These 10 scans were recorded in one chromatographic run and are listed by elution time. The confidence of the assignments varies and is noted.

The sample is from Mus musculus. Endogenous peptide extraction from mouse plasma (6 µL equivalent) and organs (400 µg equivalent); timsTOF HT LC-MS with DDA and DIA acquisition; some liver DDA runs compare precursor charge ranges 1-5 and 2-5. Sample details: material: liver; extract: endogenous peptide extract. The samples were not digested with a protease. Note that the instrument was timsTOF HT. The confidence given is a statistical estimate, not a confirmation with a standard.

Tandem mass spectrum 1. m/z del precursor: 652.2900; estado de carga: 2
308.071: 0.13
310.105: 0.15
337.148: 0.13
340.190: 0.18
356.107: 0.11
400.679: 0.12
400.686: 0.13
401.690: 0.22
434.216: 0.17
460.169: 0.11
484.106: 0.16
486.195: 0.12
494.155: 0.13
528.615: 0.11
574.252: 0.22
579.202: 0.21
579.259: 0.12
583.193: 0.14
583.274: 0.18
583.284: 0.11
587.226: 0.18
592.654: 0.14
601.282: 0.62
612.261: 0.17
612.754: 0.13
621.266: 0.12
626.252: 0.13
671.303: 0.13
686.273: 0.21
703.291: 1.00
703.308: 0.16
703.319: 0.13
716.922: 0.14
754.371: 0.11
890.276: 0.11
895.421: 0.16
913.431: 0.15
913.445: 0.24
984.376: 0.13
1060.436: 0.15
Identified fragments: 703.291 is b6 | 601.282 is y5 | 574.252 is b5 | 686.273 is b6-NH3 | 583.274 is y5-H2O | 340.190 is internal EPI | 895.421 is b8-H2O | 1060.436 is y9 | 913.431 is b8 | 400.679 is b7(2+) | 460.169 is internal SENE
Proposed peptides:
- DKSENEPIENE	0.99
Precursor neutral mass: 1302.565 Da

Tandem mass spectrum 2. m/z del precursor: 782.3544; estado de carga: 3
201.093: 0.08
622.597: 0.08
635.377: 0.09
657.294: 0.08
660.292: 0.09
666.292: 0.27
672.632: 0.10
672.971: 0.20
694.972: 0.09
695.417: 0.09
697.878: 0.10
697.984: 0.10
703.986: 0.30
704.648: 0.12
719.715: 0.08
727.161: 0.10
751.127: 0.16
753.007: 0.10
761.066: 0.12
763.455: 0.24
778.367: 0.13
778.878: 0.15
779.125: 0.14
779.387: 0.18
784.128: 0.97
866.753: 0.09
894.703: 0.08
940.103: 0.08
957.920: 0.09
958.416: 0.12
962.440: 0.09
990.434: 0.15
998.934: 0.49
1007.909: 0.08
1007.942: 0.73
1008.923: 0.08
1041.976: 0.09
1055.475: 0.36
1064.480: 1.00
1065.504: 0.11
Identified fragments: 1064.480 is b20(2+) | 1007.942 is b19(2+) | 998.934 is b19-H2O(2+) | 1055.475 is b20-H2O(2+) | 666.292 is y12(2+) | 657.294 is y12-H2O(2+)
Proposed peptides:
- EGQSPPHSPPKGPEEDDETIQA	0.60
Precursor neutral mass: 2344.041 Da

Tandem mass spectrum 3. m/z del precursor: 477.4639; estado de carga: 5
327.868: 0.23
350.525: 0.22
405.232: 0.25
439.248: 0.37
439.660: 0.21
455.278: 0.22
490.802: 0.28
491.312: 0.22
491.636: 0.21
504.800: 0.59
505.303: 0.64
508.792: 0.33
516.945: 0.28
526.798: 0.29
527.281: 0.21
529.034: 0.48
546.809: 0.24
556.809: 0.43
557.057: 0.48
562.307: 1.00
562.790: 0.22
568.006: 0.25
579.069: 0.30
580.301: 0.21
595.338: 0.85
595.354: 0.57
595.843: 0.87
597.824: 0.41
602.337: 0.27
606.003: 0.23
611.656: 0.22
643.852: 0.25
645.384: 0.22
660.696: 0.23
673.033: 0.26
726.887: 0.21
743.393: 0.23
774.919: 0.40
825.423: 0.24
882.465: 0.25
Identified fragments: 595.843 is y10(2+) M+1 | 595.338 is y10(2+) | 597.824 is b11(2+) | 774.919 is y13(2+) | 516.945 is y13(3+) | 602.337 is b6-H2O | 882.465 is y15(2+) | 643.852 is y11-H2O(2+) | 546.809 is y9(2+)
Proposed peptides:
- AAQVHLKSPFDPDNKRVKGIY	0.60
Precursor neutral mass: 2382.283 Da

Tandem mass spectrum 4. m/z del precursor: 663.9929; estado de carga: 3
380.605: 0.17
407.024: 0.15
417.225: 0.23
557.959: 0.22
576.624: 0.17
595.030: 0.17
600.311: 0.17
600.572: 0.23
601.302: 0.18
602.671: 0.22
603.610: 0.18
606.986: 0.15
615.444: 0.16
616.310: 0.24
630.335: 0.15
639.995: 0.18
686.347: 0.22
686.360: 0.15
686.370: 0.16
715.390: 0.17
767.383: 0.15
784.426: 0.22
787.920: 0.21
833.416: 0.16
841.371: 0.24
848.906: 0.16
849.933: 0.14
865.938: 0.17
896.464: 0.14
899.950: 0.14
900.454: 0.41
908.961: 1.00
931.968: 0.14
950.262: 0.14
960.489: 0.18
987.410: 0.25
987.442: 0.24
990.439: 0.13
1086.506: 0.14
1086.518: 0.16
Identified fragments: 987.442 is y8 | 833.416 is b7 | 848.906 is b15(2+) | 686.360 is b6 | 1086.506 is y9
Proposed peptides:
- RVTQSNFAVGYKTDEFQ	0.90
Precursor neutral mass: 1988.957 Da

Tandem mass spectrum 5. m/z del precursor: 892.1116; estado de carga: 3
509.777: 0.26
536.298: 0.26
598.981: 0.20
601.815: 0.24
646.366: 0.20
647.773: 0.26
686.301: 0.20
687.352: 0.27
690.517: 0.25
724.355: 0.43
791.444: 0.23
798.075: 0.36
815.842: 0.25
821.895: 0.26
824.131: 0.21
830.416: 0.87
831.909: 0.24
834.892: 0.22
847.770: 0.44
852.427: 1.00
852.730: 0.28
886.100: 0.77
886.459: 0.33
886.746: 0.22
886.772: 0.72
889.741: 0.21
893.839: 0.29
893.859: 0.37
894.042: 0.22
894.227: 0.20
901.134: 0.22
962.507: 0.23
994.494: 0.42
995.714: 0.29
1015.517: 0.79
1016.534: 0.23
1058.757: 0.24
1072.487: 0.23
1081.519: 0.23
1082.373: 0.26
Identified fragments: 830.416 is b15(2+) | 1015.517 is y8 | 886.100 is p-H2O(3+) | 994.494 is b18(2+) | 687.352 is y5 | 821.895 is b15-NH3(2+) | 601.815 is b11(2+) | 1081.519 is y18(2+)
Proposed peptides:
- AVDVKRFNSANEDNVTQVRTFYT	0.60
Precursor neutral mass: 2673.313 Da

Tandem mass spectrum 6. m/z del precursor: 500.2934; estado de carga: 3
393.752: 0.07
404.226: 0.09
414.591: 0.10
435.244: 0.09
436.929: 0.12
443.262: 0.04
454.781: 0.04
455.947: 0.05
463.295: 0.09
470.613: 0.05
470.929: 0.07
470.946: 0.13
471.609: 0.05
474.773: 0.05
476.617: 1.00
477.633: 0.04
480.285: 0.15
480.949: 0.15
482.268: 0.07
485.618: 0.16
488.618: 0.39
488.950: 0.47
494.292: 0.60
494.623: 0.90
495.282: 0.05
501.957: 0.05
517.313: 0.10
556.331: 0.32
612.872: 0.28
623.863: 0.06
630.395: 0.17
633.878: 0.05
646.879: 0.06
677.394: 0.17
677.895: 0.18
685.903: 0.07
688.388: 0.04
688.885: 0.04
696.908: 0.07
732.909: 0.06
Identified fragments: 494.623 is p-NH3(3+) | 494.292 is p-H2O(3+) | 556.331 is y9-NH3(2+) | 612.872 is y10-NH3(2+) | 677.895 is y11-NH3(2+) M+1 | 677.394 is y11-NH3(2+) | 630.395 is y6 | 414.591 is y10(3+) | 517.313 is y5 | 463.295 is y8-NH3(2+) | 404.226 is y4 | 435.244 is b6(2+) | 393.752 is y7(2+) | 685.903 is y11(2+) | 696.908 is b11-NH3(2+)
Proposed peptides:
- QELWRRLLGRTA	0.90
Precursor neutral mass: 1497.858 Da

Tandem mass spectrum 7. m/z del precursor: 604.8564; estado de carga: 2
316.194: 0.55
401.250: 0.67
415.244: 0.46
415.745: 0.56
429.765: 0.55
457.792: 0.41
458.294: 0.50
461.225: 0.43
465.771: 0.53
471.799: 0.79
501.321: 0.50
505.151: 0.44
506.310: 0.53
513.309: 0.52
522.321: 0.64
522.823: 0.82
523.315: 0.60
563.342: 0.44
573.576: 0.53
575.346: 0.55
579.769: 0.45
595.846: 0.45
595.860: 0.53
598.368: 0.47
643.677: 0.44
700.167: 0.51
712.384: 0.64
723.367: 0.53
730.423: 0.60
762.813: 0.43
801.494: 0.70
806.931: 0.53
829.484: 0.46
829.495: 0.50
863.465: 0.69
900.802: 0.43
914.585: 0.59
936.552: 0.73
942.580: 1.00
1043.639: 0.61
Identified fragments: 942.580 is b9 | 522.823 is b10(2+) M+1 | 471.799 is b9(2+) | 936.552 is y8 | 801.494 is a8 | 522.321 is b10(2+) | 1043.639 is b10 | 730.423 is b7 | 914.585 is a9 | 513.309 is b10-H2O(2+) | 415.244 is b8(2+) | 829.484 is b8 | 595.846 is p-H2O(2+)
Proposed peptides:
- SGKSIRTVLTF	0.99
Precursor neutral mass: 1207.698 Da

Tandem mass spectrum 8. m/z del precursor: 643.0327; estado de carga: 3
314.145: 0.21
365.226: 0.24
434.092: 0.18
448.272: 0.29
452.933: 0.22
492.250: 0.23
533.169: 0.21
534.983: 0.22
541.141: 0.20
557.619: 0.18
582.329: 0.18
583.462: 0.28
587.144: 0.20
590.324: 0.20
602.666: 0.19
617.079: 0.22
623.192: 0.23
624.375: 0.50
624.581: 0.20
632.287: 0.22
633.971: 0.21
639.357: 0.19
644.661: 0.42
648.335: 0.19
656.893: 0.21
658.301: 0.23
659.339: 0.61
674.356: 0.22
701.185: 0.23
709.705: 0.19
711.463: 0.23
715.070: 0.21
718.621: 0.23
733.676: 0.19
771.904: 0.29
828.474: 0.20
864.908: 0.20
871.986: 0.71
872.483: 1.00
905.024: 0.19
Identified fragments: 872.483 is y15(2+) M+1 | 871.986 is y15(2+) | 711.463 is y6 | 828.474 is y14(2+) | 648.335 is b12-H2O(2+)
Proposed peptides:
- AISLIIHHDSEPNLLVR	0.60
Precursor neutral mass: 1926.076 Da

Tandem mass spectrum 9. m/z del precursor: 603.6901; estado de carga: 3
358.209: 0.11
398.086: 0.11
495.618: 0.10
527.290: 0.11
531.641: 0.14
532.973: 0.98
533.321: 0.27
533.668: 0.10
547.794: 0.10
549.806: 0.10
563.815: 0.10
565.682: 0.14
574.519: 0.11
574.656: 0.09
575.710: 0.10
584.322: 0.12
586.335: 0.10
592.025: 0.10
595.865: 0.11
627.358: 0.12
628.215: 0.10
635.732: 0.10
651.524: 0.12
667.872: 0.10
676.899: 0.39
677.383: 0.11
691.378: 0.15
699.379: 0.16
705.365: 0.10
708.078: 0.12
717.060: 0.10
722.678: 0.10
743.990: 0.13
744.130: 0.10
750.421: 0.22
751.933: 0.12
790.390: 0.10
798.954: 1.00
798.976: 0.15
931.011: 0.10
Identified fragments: 798.954 is y14(2+) | 532.973 is y14(3+) | 676.899 is y12(2+) | 750.421 is y13(2+) | 691.378 is y6 | 627.358 is y11(2+) | 358.209 is y3
Proposed peptides:
- LVPFVGRVHIGYLPNK	0.90
Precursor neutral mass: 1808.048 Da

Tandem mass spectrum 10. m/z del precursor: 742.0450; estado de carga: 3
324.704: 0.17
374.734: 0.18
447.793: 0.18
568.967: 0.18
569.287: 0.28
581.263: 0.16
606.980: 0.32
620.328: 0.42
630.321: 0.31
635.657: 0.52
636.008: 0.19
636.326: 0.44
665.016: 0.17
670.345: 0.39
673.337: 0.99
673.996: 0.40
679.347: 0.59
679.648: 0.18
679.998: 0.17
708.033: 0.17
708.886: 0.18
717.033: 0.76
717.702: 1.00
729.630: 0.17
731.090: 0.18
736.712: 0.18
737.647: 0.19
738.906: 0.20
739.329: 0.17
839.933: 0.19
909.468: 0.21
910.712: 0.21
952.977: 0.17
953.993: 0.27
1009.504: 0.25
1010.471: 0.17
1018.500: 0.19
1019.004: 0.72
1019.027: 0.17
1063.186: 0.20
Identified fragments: 1009.504 is b18-H2O(2+) | 909.468 is b16(2+) | 1018.500 is b18(2+) | 324.704 is b6(2+) | 739.329 is y13(2+) | 952.977 is b17(2+)
Proposed peptides:
- HAGRLLVFPMDGSHWLSMLG	0.90
Precursor neutral mass: 2223.113 Da